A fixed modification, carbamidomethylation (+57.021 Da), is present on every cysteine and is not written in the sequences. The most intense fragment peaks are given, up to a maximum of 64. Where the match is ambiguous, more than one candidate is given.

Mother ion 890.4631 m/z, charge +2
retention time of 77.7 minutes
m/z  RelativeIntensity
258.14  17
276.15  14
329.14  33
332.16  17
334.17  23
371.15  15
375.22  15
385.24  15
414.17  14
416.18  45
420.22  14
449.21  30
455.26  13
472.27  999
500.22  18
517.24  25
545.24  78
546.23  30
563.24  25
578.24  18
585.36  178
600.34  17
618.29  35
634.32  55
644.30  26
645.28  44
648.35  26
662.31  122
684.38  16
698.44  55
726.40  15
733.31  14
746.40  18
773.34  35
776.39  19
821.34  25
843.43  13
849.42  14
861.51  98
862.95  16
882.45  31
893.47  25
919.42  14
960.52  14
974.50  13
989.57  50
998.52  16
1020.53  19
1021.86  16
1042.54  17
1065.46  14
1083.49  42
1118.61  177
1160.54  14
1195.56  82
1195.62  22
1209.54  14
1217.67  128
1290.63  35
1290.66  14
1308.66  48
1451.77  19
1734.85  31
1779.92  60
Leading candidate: NVDSFVEQYLIPVEK [very high]
Molecular formula: C82H126N18O26
Mass error: +1.4 ppm
Explained intensity: 76%
Measured neutral mass: 1778.912 Da
Ions assigned: 276.15 [y2], 375.22 [y3], 472.27 [y4], 585.36 [y5], 698.44 [y6], 861.51 [y7], 989.57 [y8], 1118.61 [y9], 1217.67 [y10], 1451.77 [y12], 726.40 [y12++], 329.14 [b3], 416.18 [b4], 563.24 [b5], 662.31 [b6], 919.42 [b8], 1195.56 [b10], 1308.66 [b11], 600.34 [y10-H2O++], 545.24 [b5-H2O], 546.23 [b5-NH3], 644.30 [b6-H2O], 645.28 [b6-NH3], 773.34 [b7-H2O], 1065.46 [b9-NH3], 1290.63 [b11-H2O], 1779.92 [parent]

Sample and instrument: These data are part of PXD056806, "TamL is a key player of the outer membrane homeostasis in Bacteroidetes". The sample derives from Flavobacterium johnsoniae. Sample conditions: medium: CYE medium. The digest was prepared with trypsin. The measurements were made on timsTOF Pro.